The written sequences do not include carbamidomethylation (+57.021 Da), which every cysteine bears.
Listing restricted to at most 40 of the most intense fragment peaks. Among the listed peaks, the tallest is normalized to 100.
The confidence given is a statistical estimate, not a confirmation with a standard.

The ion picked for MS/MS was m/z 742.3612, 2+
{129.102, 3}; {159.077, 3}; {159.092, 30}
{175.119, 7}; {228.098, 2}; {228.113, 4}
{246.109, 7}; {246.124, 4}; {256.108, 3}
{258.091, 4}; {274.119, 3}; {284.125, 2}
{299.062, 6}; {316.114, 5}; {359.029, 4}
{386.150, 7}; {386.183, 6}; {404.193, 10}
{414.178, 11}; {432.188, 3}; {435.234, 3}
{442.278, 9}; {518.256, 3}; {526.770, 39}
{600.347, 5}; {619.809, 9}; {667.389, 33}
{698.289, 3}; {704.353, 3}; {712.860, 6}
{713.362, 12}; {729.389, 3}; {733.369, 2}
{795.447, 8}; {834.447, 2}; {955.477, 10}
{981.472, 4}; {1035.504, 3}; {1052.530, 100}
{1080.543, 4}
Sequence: TGSWPCQPQGPLR (near certain)
Molecular formula: C64H98N20O19S; Error: +2.7 ppm; Share of listed intensity explained: 80%; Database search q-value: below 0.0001
Identified fragments:
175.119  y1
442.278  y4
667.389  y6
795.447  y7
955.477  y8
1052.530  y9
526.770  y9++
619.809  y10++
159.077  b2
246.109  b3
432.188  b4
1035.504  y9-NH3
518.256  y9-NH3++
228.098  b3-H2O
414.178  b4-H2O
404.193  a4
246.124  SW-CO internal
256.108  SW-H2O internal
258.091  PC internal
274.119  SW internal
386.150  PCQ internal
159.092  imm W

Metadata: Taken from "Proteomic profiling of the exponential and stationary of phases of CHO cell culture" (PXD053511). Taxonomy: Cricetulus griseus. Proteolysis: trypsin. Acquisition details: instrument Orbitrap Eclipse, fragmentation HCD.